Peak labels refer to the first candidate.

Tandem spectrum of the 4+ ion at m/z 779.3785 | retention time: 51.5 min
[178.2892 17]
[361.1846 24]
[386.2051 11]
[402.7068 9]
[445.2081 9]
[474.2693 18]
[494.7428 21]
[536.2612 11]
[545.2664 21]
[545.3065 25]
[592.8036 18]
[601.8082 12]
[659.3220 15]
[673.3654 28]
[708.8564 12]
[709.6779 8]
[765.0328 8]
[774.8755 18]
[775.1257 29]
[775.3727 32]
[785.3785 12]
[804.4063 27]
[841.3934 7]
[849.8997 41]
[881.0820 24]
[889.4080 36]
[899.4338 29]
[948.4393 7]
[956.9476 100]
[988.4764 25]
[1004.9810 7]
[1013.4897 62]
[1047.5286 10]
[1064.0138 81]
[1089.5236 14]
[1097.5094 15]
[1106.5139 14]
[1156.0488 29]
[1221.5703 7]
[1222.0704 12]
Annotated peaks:
* 361.1846 = y3 +GER
* 474.2693 = y4 +L
* 545.3065 = y5 +A
* 673.3654 = y6 +Q
* 804.4063 = y7 +M
* 402.7068 = y7²⁺
* 1047.5286 = y10 +GSV
* 785.3785 = y14²⁺
* 849.8997 = y15²⁺ +E
* 899.4338 = y16²⁺ +V
* 956.9476 = y17²⁺ +D
* 1013.4897 = y18²⁺ +L
* 1064.0138 = y19²⁺ +T
* 709.6779 = y19³⁺
* 386.2051 = b3 +KQE
* 889.4080 = b7
* 445.2081 = b7²⁺
* 988.4764 = b8 +V
* 494.7428 = b8²⁺
* 1089.5236 = b9 +T
* 545.2664 = b9²⁺
* 601.8082 = b10²⁺ +L
* 659.3220 = b11²⁺ +D
* 708.8564 = b12²⁺ +V
* 1106.5139 = b19²⁺
* 1156.0488 = b20²⁺ +V
* 1221.5703 = b21²⁺ +M
* 881.0820 = b23³⁺ +QA
* 841.3934 = y15-NH3²⁺
* 948.4393 = y17-NH3²⁺
* 1004.9810 = y18-NH3²⁺
* 536.2612 = b9-H2O²⁺
* 592.8036 = b10-H2O²⁺
* 1097.5094 = b19-H2O²⁺
* 774.8755 = precursor-H2O⁴⁺
* 775.1257 = precursor-NH3⁴⁺
* 775.3727 = precursor-NH3⁴⁺ 13C
* 1222.0704 = b21²⁺ 13C
Possible identities:
1. KQEPYENVTLDVEEQHQGSVMQALGER (prob. 0.99)
PTMs: none
Molecular formula: C131H208N38O48S
Calculated monoisotopic mass: 3113.4724 Da
Error: +4.0 ppm
From protein: Large ribosomal subunit assembly factor BipA (bipA, P0A3B3)
Position in protein: 396-422
Observed mass: 3113.485 Da

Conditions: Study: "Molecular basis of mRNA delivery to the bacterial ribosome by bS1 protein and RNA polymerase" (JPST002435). The specimen is from Escherichia coli. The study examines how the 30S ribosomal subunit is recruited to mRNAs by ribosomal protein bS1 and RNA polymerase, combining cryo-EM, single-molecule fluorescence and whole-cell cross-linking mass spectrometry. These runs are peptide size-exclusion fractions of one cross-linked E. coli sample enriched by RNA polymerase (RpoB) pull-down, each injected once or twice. The sample: fraction: peptide SEC fraction 8. Proteolysis: trypsin. Instrument: Orbitrap Fusion Lumos (fragmentation by HCD).